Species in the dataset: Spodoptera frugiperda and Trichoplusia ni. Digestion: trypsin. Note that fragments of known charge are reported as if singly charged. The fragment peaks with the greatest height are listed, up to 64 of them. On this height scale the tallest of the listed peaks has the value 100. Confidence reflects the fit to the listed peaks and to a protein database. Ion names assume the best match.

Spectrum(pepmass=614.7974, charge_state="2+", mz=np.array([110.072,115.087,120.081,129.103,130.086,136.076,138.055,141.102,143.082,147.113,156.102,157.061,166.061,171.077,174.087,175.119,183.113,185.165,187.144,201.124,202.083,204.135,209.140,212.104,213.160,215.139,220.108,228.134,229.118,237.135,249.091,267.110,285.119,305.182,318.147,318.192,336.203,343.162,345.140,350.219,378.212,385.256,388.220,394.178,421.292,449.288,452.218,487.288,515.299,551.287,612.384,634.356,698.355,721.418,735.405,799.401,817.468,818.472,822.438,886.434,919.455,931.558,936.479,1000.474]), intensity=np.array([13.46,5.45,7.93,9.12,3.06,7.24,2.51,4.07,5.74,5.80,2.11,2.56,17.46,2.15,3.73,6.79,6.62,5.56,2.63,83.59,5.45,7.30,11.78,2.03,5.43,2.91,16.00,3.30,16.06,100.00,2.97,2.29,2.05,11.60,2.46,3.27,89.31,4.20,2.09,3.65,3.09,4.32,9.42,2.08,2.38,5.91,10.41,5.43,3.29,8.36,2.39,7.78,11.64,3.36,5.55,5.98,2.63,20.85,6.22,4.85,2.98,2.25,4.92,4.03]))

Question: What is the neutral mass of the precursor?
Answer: That works out to 1227.580 Da: (m/z − 1.00728) × 2.

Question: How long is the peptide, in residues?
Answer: Its length is 11 residues.

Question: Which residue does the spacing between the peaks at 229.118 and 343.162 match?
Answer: For a gap of 114.044, the match is asparagine (N), with residue mass 114.043.

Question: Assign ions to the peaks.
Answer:
| m/z | ion |
|---|---|
| 120.08 | F immonium |
| 129.10 | y1-H2O |
| 130.09 | y1-NH3 |
| 147.11 | y1 |
| 201.12 | a2 |
| 204.14 | y2 |
| 229.12 | b2 |
| 305.18 | y3 |
| 343.16 | b3 |
| 388.22 | y4-CH4SO |
| 394.18 | internal-FVM[Oxidation] |
| 452.22 | y4 |
| 487.29 | y5-CH4SO |
| 551.29 | y5 |
| 634.36 | y6-CH4SO |
| 698.36 | y6 |
| 735.41 | y7-CH4SO |
| 799.40 | y7 |
| 822.44 | y8-CH4SO |
| 886.43 | y8 |
| 936.48 | y9-CH4SO |
| 1000.47 | y9 |

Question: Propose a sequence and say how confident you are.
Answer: {"DLNSTFVM[Oxidation]TGK": "99%"}

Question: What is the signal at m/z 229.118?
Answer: The annotation at m/z 229.118 is b2, which stands for the first 2 residues (DL), charge 1+.

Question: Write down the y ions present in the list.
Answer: y1, y2, y3, y4, y5, y6, y7, y8 and y9.